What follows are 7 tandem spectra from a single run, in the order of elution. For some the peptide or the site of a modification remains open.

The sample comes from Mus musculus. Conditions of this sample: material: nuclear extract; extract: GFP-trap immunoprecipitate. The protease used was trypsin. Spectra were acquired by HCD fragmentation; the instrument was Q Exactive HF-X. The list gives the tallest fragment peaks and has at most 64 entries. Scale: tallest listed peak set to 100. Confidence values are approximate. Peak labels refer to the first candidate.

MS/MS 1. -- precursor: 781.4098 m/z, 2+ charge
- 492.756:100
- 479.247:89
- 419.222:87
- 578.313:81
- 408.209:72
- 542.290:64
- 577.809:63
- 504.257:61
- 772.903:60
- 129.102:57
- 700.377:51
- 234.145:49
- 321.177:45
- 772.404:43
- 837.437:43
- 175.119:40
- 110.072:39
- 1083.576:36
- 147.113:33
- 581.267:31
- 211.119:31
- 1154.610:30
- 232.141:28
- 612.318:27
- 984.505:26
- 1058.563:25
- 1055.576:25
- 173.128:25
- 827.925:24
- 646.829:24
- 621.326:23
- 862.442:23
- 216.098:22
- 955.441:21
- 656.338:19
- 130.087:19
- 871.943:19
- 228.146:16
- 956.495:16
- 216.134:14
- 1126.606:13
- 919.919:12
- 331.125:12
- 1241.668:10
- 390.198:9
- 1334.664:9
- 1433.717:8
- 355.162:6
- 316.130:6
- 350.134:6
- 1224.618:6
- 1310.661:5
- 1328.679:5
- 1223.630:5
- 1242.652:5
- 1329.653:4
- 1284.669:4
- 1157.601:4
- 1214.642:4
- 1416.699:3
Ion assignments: {"110.07": "immonium H", "129.10": "y1-H2O", "130.09": "y1-NH3", "147.11": "y1", "211.12": "b2-NH3", "216.13": "y2-H2O", "228.15": "b2", "234.15": "y2", "321.18": "y3", "390.20": "y4-H2O", "408.21": "y4", "419.22": "b7^2", "479.25": "y5", "492.76": "b8^2", "504.26": "b4", "542.29": "b9^2", "577.81": "b10^2", "578.31": "y6", "612.32": "b11-H2O^2", "621.33": "b11^2", "700.38": "b6", "772.40": "prec-H2O^2", "772.90": "prec-NH3^2", "837.44": "b7", "862.44": "y8", "984.51": "b8", "1055.58": "a9", "1058.56": "y10", "1083.58": "b9", "1154.61": "b10", "1223.63": "b11-H2O", "1224.62": "b11-NH3", "1310.66": "b12-H2O", "1328.68": "b12", "1334.66": "y12"}
Rank 1: ARFEPVHFVASSSK
Certainty: 0.99

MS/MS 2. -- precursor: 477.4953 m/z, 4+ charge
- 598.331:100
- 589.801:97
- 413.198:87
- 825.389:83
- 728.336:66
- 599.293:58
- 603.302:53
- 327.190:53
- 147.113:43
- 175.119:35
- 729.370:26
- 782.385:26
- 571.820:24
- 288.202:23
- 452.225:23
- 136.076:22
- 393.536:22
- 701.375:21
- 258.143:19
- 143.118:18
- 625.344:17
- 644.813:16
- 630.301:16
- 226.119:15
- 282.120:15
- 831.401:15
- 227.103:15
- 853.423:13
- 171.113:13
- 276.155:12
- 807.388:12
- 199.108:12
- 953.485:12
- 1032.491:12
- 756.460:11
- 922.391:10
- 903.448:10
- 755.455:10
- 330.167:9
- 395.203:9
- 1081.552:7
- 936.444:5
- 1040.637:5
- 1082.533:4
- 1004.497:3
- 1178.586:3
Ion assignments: {"136.08": "immonium Y", "147.11": "y1", "258.14": "y2-H2O", "276.16": "y2", "393.54": "y9^3", "589.80": "y9^2", "598.33": "b6", "603.30": "y15^3", "701.38": "a7", "729.37": "b7", "953.49": "y7", "1178.59": "y9"}
Rank 1: VVRGEGMPQYRNPFEK
Certainty: 0.90

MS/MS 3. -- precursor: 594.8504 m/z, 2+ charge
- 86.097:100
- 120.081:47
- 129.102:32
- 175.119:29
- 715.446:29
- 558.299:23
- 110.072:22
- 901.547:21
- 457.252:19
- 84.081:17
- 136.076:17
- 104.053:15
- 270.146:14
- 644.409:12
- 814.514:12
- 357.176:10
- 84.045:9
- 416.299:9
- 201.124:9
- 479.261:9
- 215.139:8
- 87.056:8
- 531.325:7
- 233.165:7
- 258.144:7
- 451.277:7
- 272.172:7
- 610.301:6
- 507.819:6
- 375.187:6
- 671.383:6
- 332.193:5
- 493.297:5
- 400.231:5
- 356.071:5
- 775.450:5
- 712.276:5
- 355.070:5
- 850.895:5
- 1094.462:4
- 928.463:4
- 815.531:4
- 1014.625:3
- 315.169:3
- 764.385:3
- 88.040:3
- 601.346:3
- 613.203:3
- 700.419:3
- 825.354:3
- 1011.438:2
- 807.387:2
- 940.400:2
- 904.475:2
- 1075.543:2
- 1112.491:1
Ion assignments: {"84.08": "immonium K-NH3", "86.10": "immonium L/I", "88.04": "immonium D", "175.12": "y1", "201.12": "int(SL)", "258.14": "int(SVA)", "270.15": "b3-H2O", "357.18": "b4-H2O", "375.19": "b4", "416.30": "y3", "451.28": "y8^2", "507.82": "y9^2", "531.33": "y4", "644.41": "y5", "715.45": "y6", "814.51": "y7", "901.55": "y8", "1014.63": "y9"}
Rank 1: SSLSVALDKLR
Certainty: 0.99

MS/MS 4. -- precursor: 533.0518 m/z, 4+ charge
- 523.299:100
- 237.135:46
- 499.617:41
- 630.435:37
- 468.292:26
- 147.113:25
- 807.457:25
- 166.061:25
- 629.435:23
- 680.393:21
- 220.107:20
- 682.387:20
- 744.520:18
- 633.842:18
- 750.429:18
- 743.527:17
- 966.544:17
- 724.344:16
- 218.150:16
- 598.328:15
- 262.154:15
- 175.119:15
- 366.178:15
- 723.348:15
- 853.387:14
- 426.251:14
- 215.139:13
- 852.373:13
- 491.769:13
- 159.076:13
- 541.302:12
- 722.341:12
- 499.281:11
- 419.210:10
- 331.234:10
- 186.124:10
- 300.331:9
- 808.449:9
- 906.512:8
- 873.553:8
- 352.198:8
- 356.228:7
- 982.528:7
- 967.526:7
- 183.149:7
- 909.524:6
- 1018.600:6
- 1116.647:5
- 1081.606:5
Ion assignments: {"175.12": "y1", "262.15": "y5^2", "352.20": "y3-NH3", "426.25": "y4", "491.77": "b9^2", "523.30": "y5", "541.30": "b10^2", "598.33": "b11^2", "633.84": "b12^2", "750.43": "y7", "982.53": "b9", "1081.61": "b10"}
Rank 1: KLRPDGSEVVNAIQVPGPPR
Certainty: 0.90

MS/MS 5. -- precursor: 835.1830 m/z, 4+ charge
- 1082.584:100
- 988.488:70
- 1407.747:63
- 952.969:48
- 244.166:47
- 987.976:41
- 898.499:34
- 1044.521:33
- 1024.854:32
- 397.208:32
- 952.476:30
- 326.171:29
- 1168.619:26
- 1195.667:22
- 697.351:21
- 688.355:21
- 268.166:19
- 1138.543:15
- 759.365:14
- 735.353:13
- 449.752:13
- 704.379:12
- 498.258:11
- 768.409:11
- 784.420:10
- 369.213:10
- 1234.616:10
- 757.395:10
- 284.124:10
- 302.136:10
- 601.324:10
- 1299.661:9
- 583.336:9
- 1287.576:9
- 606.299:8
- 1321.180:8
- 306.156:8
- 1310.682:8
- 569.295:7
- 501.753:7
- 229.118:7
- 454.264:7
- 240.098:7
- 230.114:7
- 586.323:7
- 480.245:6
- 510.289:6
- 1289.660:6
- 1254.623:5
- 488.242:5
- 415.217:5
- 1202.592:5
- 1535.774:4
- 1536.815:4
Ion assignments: {"229.12": "int(VE)", "244.17": "y2", "268.17": "b3", "284.12": "int(ETA-H2O)", "302.14": "int(ETA)", "306.16": "int(PAH)", "326.17": "int(PVE)", "369.21": "y4-NH3", "397.21": "b4", "449.75": "y9^2", "454.26": "int(KPDL)", "480.25": "b5-H2O", "498.26": "b5", "501.75": "b10^2", "569.30": "b6", "601.32": "y6", "688.36": "y7", "697.35": "b7", "704.38": "y14^2", "784.42": "y8-NH3", "898.50": "y9", "1082.58": "y11", "1168.62": "y23^2", "1195.67": "y12", "1310.68": "y13", "1321.18": "y26^2", "1407.75": "y14", "1535.77": "y30^2"}
Rank 1: APVETAQPAHPSPVSVSM[Oxidation]KPDLPSPLSSQAAPK
Certainty: 0.90

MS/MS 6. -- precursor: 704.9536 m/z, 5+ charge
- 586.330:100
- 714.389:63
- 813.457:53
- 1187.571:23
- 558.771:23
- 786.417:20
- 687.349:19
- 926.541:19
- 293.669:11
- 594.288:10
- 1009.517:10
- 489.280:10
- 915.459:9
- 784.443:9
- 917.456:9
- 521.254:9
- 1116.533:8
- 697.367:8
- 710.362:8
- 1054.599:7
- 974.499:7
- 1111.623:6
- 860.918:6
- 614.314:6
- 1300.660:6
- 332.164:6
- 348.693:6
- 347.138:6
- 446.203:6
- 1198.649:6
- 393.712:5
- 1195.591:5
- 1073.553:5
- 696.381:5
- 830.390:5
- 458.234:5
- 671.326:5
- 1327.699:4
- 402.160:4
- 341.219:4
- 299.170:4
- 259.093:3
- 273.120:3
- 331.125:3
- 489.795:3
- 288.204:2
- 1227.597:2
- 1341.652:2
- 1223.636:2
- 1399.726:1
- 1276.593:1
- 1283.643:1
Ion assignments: {"288.20": "y2", "332.16": "b3", "671.33": "y11^2", "697.37": "b7-CH4SO", "830.39": "b8-H2O", "860.92": "y14^2", "917.46": "y15^2", "1009.52": "y17^2", "1073.55": "y18^2", "1227.60": "y10", "1276.59": "b12", "1341.65": "y11"}
Rank 1: M[Oxidation]ALIQMGSVEEAVQALIELHNHDLGENHHLR
Certainty: 0.80
Close rivals: MALIQM[Oxidation]GSVEEAVQALIELHNHDLGENHHLR 0.05
The peaks do not settle the modification site.

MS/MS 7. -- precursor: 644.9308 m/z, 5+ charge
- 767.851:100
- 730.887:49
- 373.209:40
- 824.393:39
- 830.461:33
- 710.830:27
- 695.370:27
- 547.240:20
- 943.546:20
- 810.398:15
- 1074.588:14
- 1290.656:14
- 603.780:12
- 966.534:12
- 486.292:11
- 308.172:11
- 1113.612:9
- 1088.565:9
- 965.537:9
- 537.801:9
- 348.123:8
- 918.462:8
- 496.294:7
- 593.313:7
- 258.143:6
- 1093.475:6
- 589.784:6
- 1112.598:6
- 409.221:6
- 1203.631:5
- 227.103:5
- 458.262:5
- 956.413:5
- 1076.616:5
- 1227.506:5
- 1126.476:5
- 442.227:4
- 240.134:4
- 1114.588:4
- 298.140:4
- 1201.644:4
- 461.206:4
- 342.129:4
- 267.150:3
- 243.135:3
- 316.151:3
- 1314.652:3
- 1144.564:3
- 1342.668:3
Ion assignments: {"227.10": "int(PE)", "258.14": "y2-H2O", "298.14": "int(VSE-H2O)", "308.17": "b3", "316.15": "int(VSE)", "348.12": "int(SEM)", "373.21": "y3", "409.22": "b4", "442.23": "int(IVDN)", "458.26": "int(LSEK)", "461.21": "int(SEML)", "486.29": "y4", "537.80": "y9^2", "547.24": "b10^2", "593.31": "y10-H2O^2", "603.78": "b11^2", "695.37": "y12^2", "710.83": "b13^2", "730.89": "y13^2", "767.85": "b14^2", "824.39": "b15^2", "830.46": "y7", "943.55": "y8", "956.41": "b9", "1074.59": "y9", "1093.48": "b10", "1203.63": "y10", "1290.66": "y11"}
Rank 1: IGHTGMETEHIVDNILAVSEMLSEKLPEK
Certainty: 0.99